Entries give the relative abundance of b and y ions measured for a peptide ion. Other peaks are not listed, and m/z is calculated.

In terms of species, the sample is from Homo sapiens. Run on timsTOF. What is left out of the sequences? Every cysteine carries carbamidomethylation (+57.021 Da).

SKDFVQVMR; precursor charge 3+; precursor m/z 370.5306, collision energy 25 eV
1. 306.159 <97%> [y2]
2. 331.161 <83%> [b3]
3. 405.228 <75%> [y3]
4. 478.230 <73%> [b4]
5. 533.286 <100%> [y4]
6. 705.357 <68%> [b6]

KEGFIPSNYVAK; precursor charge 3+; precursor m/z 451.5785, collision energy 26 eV
1. 218.150 <90%> [y2]
2. 258.145 <52%> [b2]
3. 315.166 <69%> [b3]
4. 317.218 <70%> [y3]
5. 341.182 <27%> [y6^2+]
6. 389.708 <87%> [y7^2+]
7. 462.235 <62%> [b4]
8. 480.282 <27%> [y4]
9. 548.295 <62%> [y10^2+]
10. 575.319 <71%> [b5]
11. 594.325 <57%> [y5]
12. 681.357 <100%> [y6]
13. 759.404 <25%> [b7]
14. 778.409 <55%> [y7]
15. 873.446 <31%> [b8]

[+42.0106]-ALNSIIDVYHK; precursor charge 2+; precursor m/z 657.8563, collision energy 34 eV
1. 227.139 <76%> [b2]
2. 284.172 <27%> [y2]
3. 341.182 <98%> [b3]
4. 428.214 <24%> [b4]
5. 447.235 <36%> [y3]
6. 541.298 <36%> [b5]
7. 546.303 <48%> [y4]
8. 654.382 <12%> [b6]
9. 661.330 <21%> [y5]
10. 769.409 <35%> [b7]
11. 774.414 <25%> [y6]
12. 868.477 <23%> [b8]
13. 887.499 <67%> [y7]
14. 974.531 <73%> [y8]
15. 1031.541 <16%> [b9]
16. 1088.573 <100%> [y9]
17. 1201.658 <26%> [y10]

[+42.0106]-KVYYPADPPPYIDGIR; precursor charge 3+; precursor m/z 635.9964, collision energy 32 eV
1. 288.203 <100%> [y2]
2. 368.703 <94%> [y6^2+]
3. 440.216 <54%> [b7^2+]
4. 514.282 <79%> [y9^2+]
5. 571.796 <96%> [y10^2+]
6. 596.308 <42%> [b4]
7. 737.372 <51%> [y13^2+]
8. 809.893 <65%> [b14^2+]
9. 833.452 <78%> [y7]
10. 866.435 <31%> [b15^2+]
11. 868.438 <19%> [y15^2+]
12. 879.425 <38%> [b7]
13. 1027.557 <40%> [y9]
14. 1142.584 <25%> [y10]

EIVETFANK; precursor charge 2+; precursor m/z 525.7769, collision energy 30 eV
1. 243.134 <22%> [b2]
2. 261.156 <33%> [y2]
3. 332.193 <16%> [y3]
4. 342.202 <17%> [b3]
5. 471.245 <20%> [b4]
6. 479.261 <88%> [y4]
7. 572.293 <36%> [b5]
8. 580.309 <79%> [y5]
9. 709.352 <100%> [y6]
10. 719.361 <14%> [b6]
11. 790.398 <10%> [b7]
12. 808.420 <18%> [y7]
13. 904.441 <10%> [b8]
14. 921.504 <24%> [y8]

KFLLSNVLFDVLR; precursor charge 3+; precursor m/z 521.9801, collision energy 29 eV
1. 288.203 <73%> [y2]
2. 387.271 <86%> [y3]
3. 502.339 <61%> [b4]
4. 649.367 <91%> [y5]
5. 703.414 <78%> [b6]
6. 762.451 <100%> [y6]
7. 802.482 <63%> [b7]

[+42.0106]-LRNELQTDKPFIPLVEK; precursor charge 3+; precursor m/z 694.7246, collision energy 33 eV
1. 312.203 <57%> [b2]
2. 375.224 <82%> [y3]
3. 398.719 <52%> [b6^2+]
4. 471.787 <15%> [y8^2+]
5. 488.308 <34%> [y4]
6. 535.834 <49%> [y9^2+]
7. 555.289 <36%> [b4]
8. 585.361 <48%> [y5]
9. 619.330 <54%> [b10^2+]
10. 643.871 <41%> [y11^2+]
11. 668.373 <69%> [b5]
12. 749.407 <100%> [b12^2+]
13. 796.431 <85%> [b6]
14. 845.513 <38%> [y7]
15. 854.475 <83%> [b14^2+]
16. 885.985 <51%> [y15^2+]
17. 904.009 <43%> [b15^2+]
18. 942.566 <38%> [y8]
19. 968.531 <85%> [b16^2+]
20. 1012.506 <26%> [b8]
21. 1140.601 <20%> [b9]
22. 1185.688 <16%> [y10]

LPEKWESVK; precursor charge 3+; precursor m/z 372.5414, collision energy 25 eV
1. 246.181 <31%> [y2]
2. 333.213 <42%> [y3]
3. 388.719 <100%> [y6^2+]
4. 392.205 <36%> [b6^2+]
5. 453.240 <16%> [y7^2+]
6. 462.256 <39%> [y4]
7. 501.766 <81%> [y8^2+]
8. 648.335 <19%> [y5]
9. 776.430 <25%> [y6]
10. 905.473 <28%> [y7]

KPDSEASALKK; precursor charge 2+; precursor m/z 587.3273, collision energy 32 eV
1. 226.155 <57%> [b2]
2. 275.208 <100%> [y2]
3. 388.292 <32%> [y3]
4. 628.294 <48%> [b6]
5. 786.363 <54%> [b8]
6. 899.447 <87%> [b9]
7. 1027.542 <61%> [b10]
8. 1045.552 <40%> [y10]

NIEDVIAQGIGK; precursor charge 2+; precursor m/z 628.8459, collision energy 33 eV
1. 204.134 <3%> [y2]
2. 228.134 <10%> [b2]
3. 317.218 <5%> [y3]
4. 357.177 <14%> [b3]
5. 374.240 <21%> [y4]
6. 472.204 <29%> [b4]
7. 502.298 <18%> [y5]
8. 571.272 <19%> [b5]
9. 573.336 <56%> [y6]
10. 684.356 <2%> [b6]
11. 686.420 <73%> [y7]
12. 755.393 <3%> [b7]
13. 785.488 <21%> [y8]
14. 883.452 <2%> [b8]
15. 900.515 <48%> [y9]
16. 940.473 <3%> [b9]
17. 1029.557 <100%> [y10]
18. 1053.557 <1%> [b10]
19. 1110.579 <1%> [b11]
20. 1142.642 <2%> [y11]